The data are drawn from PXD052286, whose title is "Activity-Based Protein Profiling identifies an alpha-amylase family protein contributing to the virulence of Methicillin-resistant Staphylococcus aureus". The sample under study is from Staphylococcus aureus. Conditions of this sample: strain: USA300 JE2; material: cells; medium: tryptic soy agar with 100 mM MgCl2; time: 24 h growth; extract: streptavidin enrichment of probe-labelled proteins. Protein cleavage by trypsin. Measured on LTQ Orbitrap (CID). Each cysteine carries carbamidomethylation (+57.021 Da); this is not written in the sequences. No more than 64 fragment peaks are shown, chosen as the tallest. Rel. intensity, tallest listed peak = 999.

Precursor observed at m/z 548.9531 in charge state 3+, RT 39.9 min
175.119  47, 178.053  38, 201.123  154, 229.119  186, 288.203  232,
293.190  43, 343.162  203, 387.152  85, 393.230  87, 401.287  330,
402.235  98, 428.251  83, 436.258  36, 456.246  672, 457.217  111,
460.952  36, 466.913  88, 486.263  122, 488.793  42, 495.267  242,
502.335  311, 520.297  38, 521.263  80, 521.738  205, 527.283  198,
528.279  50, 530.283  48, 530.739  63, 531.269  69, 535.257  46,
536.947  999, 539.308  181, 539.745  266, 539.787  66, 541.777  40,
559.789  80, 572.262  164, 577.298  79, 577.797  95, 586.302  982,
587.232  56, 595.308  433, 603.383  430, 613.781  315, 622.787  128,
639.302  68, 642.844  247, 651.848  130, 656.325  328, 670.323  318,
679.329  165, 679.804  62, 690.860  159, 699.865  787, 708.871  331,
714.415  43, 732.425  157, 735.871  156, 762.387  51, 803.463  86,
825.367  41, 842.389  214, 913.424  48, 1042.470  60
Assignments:
m/z 175.119: y1
m/z 288.203: y2
m/z 401.287: y3
m/z 502.335: y4
m/z 603.383: y5
m/z 732.425: y6
m/z 803.463: y7
m/z 402.235: y7²⁺
m/z 495.267: y9²⁺
m/z 559.789: y10²⁺
m/z 595.308: y11²⁺
m/z 651.848: y12²⁺
m/z 708.871: y13²⁺
m/z 229.119: b2
m/z 343.162: b3
m/z 456.246: b4
m/z 527.283: b5
m/z 656.325: b6
m/z 842.389: b8
m/z 913.424: b9
m/z 1042.470: b10
m/z 293.190: y5-H2O²⁺
m/z 714.415: y6-H2O
m/z 393.230: y7-H2O²⁺
m/z 486.263: y9-H2O²⁺
m/z 586.302: y11-H2O²⁺
m/z 642.844: y12-H2O²⁺
m/z 699.865: y13-H2O²⁺
m/z 639.302: b6-NH3
m/z 825.367: b8-NH3
m/z 201.123: a2
m/z 428.251: a4
m/z 387.152: int. AEGE
Top candidate: DLNIAEGEAETTLLR
Est. probability: 0.99
Mass error: +0.5 ppm | Bond coverage: 12 of 14 | Protein: Probable glycine dehydrogenase (decarboxylating) subunit 1 (gcvPA, P64217) | Protein's organism: Staphylococcus aureus